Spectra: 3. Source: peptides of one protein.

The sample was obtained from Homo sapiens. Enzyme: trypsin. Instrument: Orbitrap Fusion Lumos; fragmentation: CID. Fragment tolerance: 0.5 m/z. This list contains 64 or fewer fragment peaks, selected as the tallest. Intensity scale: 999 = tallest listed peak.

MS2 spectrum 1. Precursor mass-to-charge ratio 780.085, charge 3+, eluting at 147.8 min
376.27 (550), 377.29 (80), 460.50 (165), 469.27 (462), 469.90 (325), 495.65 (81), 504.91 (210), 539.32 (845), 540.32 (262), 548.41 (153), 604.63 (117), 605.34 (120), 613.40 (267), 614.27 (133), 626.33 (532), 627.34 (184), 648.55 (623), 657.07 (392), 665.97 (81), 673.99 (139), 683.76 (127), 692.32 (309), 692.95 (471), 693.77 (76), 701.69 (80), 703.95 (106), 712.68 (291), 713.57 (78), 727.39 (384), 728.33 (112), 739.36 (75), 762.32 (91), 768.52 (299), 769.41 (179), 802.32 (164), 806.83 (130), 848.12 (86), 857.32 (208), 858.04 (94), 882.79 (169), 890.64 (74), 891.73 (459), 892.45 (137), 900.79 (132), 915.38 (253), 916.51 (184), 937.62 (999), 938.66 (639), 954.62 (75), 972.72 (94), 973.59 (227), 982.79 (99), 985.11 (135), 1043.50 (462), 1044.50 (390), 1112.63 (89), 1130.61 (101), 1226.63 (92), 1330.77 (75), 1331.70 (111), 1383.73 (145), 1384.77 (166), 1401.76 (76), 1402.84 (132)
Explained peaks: 376.27 (y1), 539.32 (y2), 626.33 (y3), 727.39 (y4), 937.62 (y6), 469.27 (y6 2+), 504.91 (y7 2+), 548.41 (y8 2+), 648.55 (y10 2+), 683.76 (y11 2+), 712.68 (y12 2+), 954.62 (y16 2+), 802.32 (b7), 915.38 (b8), 1043.50 (b10), 1130.61 (b11), 1330.77 (b13), 665.97 (b13 2+), 1401.76 (b14), 900.79 (b18 2+), 613.40 (b12-H2O 2+), 657.07 (b13-H2O 2+), 692.32 (b14-H2O 2+), 848.12 (b17-H2O 2+), 891.73 (b18-H2O 2+), 377.29 (y1 iso1), 540.32 (y2 iso1), 627.34 (y3 iso1), 728.33 (y4 iso1), 916.51 (b8 iso1), 938.66 (y6 iso1), 1044.50 (b10 iso1)
Best candidate: ELMGEEILGASLSAPLTSYK[+229.1629], probability 99%

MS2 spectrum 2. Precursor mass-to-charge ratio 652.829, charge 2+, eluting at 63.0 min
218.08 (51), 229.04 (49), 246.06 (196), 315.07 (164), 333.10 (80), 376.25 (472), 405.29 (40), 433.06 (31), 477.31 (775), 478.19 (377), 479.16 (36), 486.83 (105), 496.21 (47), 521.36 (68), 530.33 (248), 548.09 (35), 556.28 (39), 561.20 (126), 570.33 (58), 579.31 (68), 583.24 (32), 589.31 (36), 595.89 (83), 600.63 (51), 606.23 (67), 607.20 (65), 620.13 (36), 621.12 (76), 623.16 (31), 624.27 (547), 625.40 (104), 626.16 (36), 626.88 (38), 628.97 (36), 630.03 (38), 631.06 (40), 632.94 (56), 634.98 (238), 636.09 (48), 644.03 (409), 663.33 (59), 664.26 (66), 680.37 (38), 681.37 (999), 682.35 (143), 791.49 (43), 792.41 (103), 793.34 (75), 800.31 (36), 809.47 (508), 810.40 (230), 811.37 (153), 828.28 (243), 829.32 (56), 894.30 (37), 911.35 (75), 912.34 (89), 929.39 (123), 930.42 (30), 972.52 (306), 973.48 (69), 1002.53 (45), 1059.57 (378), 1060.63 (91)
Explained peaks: 376.25 (y1), 477.31 (y2), 681.37 (y4), 809.47 (y5), 405.29 (y5 2+), 972.52 (y6), 486.83 (y6 2+), 1059.57 (y7), 530.33 (y7 2+), 595.89 (y8 2+), 246.06 (b2), 333.10 (b3), 496.21 (b4), 624.27 (b5), 828.28 (b7), 929.39 (b8), 791.49 (y5-H2O), 792.41 (y5-NH3), 229.04 (b2-NH3), 315.07 (b3-H2O), 606.23 (b5-H2O), 664.26 (b6-NH3), 911.35 (b8-H2O), 912.34 (b8-NH3), 218.08 (a2), 800.31 (a7), 644.03 (precursor-H2O 2+), 625.40 (b5 iso1), 682.35 (y4 iso1), 810.40 (y5 iso1), 829.32 (b7 iso1), 930.42 (b8 iso1), 973.48 (y6 iso1), 1060.63 (y7 iso1)
Best candidate: NMSYQGFTK[+229.1629], probability 99%

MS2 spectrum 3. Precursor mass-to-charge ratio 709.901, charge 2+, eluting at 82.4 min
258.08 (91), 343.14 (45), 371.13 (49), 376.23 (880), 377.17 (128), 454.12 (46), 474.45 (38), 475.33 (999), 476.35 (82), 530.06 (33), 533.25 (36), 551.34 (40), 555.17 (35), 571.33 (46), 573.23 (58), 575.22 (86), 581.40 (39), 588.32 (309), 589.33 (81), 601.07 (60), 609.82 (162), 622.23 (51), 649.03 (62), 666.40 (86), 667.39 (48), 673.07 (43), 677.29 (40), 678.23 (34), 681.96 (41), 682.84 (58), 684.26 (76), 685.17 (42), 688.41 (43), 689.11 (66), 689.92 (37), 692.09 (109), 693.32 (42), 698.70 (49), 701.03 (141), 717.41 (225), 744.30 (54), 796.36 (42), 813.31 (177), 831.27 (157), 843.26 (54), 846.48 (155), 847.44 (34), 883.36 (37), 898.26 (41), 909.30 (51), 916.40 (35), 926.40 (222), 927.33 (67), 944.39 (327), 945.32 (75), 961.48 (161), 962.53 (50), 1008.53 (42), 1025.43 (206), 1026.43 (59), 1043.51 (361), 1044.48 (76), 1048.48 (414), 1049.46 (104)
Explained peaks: 376.23 (y1), 475.33 (y2), 588.32 (y3), 717.41 (y4), 846.48 (y5), 961.48 (y6), 1048.48 (y7), 581.40 (y8 2+), 609.82 (y9 2+), 666.40 (y10 2+), 258.08 (b3), 371.13 (b4), 573.23 (b6), 831.27 (b8), 944.39 (b9), 1043.51 (b10), 571.33 (y3-NH3), 555.17 (b6-H2O), 684.26 (b7-H2O), 813.31 (b8-H2O), 926.40 (b9-H2O), 1025.43 (b10-H2O), 343.14 (a4), 916.40 (a9), 701.03 (precursor-H2O 2+), 377.17 (y1 iso1), 476.35 (y2 iso1), 589.33 (y3 iso1), 685.17 (b7-H2O iso1), 847.44 (y5 iso1), 927.33 (b9-H2O iso1), 945.32 (b9 iso1), 962.53 (y6 iso1), 1026.43 (b10-H2O iso1), 1044.48 (b10 iso1), 1049.46 (y7 iso1)
Best candidate: SLGLSDEEIVK[+229.1629], probability 99%

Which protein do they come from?
Leucine--tRNA ligase, cytoplasmic (LARS1, Q9P2J5).

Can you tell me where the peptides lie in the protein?
SLGLSDEEIVK (163-173), NMSYQGFTK (333-341), ELMGEEILGASLSAPLTSYK (351-370).

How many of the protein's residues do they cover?
The peptides include 40 of the 1176 residues of the protein (3%).